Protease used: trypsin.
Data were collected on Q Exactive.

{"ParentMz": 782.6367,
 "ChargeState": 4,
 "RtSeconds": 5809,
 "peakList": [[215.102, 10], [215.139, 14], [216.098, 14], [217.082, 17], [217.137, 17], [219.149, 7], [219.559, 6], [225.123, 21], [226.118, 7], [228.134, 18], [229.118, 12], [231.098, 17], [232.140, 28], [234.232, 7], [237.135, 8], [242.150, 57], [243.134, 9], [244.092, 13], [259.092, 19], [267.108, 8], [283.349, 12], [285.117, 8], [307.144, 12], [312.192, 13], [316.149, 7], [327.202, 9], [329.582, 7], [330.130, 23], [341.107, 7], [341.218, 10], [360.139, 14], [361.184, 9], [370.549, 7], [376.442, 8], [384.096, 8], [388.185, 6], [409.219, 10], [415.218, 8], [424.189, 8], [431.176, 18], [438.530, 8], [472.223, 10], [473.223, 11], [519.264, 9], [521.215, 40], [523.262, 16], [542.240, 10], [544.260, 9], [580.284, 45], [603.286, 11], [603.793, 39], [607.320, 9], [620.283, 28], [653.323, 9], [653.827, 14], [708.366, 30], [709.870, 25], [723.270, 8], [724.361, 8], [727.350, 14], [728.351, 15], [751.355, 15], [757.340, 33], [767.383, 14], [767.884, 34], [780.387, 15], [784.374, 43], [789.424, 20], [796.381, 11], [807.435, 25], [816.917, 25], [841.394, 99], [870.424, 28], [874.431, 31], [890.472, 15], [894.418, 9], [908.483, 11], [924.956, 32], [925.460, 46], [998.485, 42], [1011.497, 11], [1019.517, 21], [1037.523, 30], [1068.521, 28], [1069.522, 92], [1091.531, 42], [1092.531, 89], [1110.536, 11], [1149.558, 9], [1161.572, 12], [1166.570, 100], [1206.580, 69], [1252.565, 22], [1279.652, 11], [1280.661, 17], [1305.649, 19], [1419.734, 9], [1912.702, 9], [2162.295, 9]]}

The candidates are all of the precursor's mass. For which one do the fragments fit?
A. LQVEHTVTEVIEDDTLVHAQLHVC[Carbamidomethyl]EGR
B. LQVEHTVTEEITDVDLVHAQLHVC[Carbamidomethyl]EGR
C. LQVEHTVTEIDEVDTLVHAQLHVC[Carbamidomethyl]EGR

Final answer: B, LQVEHTVTEEITDVDLVHAQLHVC[Carbamidomethyl]EGR.

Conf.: strong, 90%
Annotation:
y2	232.140
y3	361.184
y4	521.215
y5	620.283
y6	757.340
y7	870.424
y8	998.485
y9	1069.522
y10	1206.580
y10^2	603.793
y11	1305.649
y11^2	653.323
y12^2	709.870
y13^2	767.383
y14^2	816.917
y15^2	874.431
y16^2	924.956
y19^2	1110.536
b2	242.150
b3	341.218
b5	607.320
b6	708.366
b7	807.435
b8	908.483
b9	1037.523
b9^2	519.264
b10	1166.570
b11	1279.652
b2-NH3	225.123
b7-H2O	789.424
b8-H2O	890.472
b9-H2O	1019.517
DV internal	215.102
IT internal	215.139
TD internal	217.082
QV internal	228.134
VE internal	229.118
TE internal	231.098
VH internal	237.135
EI internal	243.134
EE internal	259.092
EH internal	267.108
TDV internal	316.149
DVD internal	330.130
TEE internal	360.139
TDVD internal	431.176
TEEI internal	473.223
y11^2 M+1	653.827
y16^2 M+1	925.460
b11 M+1	1280.661